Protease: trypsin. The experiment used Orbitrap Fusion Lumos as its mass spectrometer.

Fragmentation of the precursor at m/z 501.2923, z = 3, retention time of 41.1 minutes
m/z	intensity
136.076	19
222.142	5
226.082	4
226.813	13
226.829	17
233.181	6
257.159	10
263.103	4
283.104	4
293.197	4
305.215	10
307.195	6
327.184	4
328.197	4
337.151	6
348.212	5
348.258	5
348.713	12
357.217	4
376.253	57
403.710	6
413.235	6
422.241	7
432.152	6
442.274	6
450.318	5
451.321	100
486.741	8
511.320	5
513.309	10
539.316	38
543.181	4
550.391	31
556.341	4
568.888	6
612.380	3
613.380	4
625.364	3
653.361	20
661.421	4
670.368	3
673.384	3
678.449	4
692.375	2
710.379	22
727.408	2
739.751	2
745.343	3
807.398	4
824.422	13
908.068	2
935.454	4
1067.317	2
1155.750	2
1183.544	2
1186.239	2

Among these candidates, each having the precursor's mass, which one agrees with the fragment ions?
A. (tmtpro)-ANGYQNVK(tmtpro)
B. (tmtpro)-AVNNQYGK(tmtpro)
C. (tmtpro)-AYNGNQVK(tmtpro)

Answer: C ((tmtpro)-AYNGNQVK(tmtpro)).

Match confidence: near certain, 99%
Peak annotations: 451.32 [y1], 376.25 [b1], 539.32 [b2], 550.39 [y2], 710.38 [b4], 653.36 [b3], 136.08 [imm Y], 824.42 [b5], 305.22 [tag ion], 348.26 [a1], 511.32 [a2], 678.45 [y3], 935.45 [b6-NH3], 661.42 [y3-NH3], 807.40 [b5-NH3], 625.36 [a3], 692.38 [b4-H2O]